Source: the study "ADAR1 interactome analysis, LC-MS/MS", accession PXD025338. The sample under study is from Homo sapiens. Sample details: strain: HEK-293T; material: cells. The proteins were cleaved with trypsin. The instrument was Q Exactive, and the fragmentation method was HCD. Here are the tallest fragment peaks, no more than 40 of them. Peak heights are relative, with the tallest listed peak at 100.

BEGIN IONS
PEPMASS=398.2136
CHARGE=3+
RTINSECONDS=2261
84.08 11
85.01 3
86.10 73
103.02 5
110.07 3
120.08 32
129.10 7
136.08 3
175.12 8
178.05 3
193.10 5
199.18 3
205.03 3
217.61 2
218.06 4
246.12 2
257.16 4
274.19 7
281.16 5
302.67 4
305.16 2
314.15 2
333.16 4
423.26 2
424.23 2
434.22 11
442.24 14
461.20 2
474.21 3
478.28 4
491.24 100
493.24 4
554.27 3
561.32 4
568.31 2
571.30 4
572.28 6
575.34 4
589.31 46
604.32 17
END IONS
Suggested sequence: KQGAGFLGC[+57.0215]VR
P(correct): 99%
Competing matches: n/a
Elemental formula: C51H85N17O14S | Intensity explained: 85% | Backbone bonds with an ion: 7 of 10 | Order not shown by the fragments: K1-Q2, G3-G5
Assigned peaks: y4 (491.24); Imm-L/I (86.10); b6 (589.31); b2-H2O 2+ (120.08); y5 (604.32); b5 (442.24); Imm-K-NH3 (84.08); y3 (434.22); y1 (175.12); y2 (274.19); b6-NH3 (572.28); y5 2+ (302.67); a6 (561.32); b2 (257.16); int. GC[+57.0215] (218.06); b6-H2O (571.30); int. GAGF (333.16); y4-NH3 (474.21); b5-H2O (424.23); y4 2+ (246.12); y3 2+ (217.61); int. QGAG (314.15)